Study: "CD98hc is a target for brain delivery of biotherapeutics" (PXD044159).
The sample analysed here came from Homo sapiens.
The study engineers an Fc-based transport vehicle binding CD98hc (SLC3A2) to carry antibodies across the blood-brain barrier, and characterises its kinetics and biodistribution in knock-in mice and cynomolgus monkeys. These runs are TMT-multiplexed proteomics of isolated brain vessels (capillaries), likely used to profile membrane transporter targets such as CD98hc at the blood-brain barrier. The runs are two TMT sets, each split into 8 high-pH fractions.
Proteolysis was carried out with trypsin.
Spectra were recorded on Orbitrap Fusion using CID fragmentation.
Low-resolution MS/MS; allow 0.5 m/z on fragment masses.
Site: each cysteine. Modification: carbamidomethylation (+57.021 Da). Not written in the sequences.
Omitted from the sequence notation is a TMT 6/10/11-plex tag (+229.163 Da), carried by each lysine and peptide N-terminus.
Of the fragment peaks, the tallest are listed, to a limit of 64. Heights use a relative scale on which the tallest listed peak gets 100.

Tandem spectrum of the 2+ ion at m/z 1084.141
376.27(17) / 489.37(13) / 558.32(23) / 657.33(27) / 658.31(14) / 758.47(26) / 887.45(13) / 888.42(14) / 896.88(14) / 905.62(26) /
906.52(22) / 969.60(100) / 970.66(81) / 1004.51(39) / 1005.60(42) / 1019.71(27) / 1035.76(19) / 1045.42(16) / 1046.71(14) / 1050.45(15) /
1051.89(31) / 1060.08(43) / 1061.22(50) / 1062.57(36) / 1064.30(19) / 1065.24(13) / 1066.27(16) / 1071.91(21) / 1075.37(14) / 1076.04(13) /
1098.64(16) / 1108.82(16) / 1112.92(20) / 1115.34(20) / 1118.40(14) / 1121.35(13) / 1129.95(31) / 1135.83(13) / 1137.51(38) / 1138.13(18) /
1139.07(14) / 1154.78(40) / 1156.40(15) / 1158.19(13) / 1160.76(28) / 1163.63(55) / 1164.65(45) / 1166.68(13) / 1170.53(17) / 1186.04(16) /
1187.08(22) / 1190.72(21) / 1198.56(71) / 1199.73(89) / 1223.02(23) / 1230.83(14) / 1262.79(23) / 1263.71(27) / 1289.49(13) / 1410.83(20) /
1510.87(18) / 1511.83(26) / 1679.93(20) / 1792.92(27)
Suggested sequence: QAEVTFVGHPGNLVIK - 99%
Modified residues: only the fixed ones
Molecular formula: C94[13C]8H165N23[15N]2O26
Matched intensity: 32%
Bond coverage: 8 of 15
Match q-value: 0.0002
Species: Homo sapiens
What each peak is:
* 376.27 = y1
* 489.37 = y2
* 558.32 = b3
* 657.33 = b4
* 658.31 = b4 iso1
* 758.47 = b5
* 887.45 = b6-H2O
* 888.42 = b6-NH3
* 905.62 = y15++ or b6
* 969.60 = y7
* 1004.51 = b7
* 1075.37 = precursor-H2O++
* 1163.63 = y9
* 1164.65 = y9 iso1
* 1198.56 = b9
* 1262.79 = y10
* 1510.87 = y12